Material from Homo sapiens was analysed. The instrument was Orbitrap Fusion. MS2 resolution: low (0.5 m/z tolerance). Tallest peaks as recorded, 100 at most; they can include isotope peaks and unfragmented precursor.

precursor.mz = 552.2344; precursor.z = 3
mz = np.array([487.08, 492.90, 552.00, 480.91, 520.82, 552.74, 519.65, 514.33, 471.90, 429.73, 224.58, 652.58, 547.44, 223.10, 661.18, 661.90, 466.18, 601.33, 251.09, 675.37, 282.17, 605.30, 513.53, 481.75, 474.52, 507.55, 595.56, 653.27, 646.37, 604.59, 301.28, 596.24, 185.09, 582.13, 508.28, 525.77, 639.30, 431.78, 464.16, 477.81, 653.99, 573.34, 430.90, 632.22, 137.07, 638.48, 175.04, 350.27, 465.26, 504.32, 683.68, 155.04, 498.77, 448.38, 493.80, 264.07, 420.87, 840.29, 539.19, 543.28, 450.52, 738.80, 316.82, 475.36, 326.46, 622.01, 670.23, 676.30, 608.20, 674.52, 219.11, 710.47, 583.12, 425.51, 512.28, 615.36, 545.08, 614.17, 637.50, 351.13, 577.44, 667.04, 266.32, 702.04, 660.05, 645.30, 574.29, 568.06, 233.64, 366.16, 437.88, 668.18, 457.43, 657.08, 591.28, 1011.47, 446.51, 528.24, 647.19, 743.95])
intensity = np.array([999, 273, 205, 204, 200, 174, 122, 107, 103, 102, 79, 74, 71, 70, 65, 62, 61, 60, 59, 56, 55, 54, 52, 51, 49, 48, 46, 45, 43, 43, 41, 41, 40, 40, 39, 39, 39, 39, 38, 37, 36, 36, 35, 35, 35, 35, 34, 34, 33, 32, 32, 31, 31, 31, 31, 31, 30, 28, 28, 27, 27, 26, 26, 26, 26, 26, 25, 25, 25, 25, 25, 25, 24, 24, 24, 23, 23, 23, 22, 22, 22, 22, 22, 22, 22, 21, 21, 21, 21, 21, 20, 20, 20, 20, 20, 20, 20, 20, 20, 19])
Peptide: HLDR[Label:13C(6)15N(4)]S[Phospho]PES[Phospho]DR[Label:13C(6)15N(4)]PR[Label:13C(6)15N(4)] - 0.99
Theoretical neutral mass: 1653.6804 Da
Share of listed intensity explained: 10%
Backbone bonds with an ion: 4 of 11
Neutral mass: 1653.681 Da
Annotation: [(185.09, "y1"), (448.38, "y3"), (251.09, "b2"), (366.16, "b3"), (429.73, "y7-H3PO4²⁺"), (514.33, "b4-H2O"), (601.33, "b5-H3PO4"), (638.48, "b10-H3PO4²⁺"), (519.65, "precursor-H3PO4³⁺")]